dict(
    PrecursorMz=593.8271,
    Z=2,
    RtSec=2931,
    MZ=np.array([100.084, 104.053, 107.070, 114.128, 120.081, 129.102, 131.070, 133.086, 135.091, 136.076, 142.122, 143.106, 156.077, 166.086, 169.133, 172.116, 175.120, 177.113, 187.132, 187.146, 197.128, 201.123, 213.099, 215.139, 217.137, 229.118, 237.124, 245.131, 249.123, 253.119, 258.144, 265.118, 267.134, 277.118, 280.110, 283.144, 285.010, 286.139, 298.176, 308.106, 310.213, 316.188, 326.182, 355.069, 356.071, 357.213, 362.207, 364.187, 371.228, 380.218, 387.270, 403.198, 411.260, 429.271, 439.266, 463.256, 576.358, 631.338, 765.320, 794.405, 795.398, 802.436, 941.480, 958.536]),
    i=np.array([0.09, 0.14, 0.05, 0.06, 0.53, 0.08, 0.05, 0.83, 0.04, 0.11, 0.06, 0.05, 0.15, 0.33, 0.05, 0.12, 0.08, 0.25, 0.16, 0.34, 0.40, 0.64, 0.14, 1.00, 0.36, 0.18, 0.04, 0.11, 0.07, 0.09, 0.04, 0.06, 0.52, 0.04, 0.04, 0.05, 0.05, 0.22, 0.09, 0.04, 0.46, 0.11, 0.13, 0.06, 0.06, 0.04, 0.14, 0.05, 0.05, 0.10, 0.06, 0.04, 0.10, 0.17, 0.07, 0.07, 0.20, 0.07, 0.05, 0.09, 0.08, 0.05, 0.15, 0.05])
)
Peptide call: DIGVTYVILGH
Assignment confidence: 95%
Elemental formula: C55H87N13O16
Monoisotopic mass: 1185.6394 Da
Share of listed intensity explained: 17%
Cleavages seen: 6 of 10
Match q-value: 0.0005
Observed mass: 1185.640 Da
Explained peaks: 136.076 = imm Y | 156.077 = y(1) | 201.123 = a(2) | 213.099 = y(2) | 229.118 = b(2) | 258.144 = a(3) | 286.139 = b(3) | 326.182 = y(3) | 439.266 = y(4) | 958.536 = y(9)

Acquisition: The enzyme used for digestion was trypsin. The peptide ions were fragmented by HCD; the mass spectrometer was Q Exactive HF.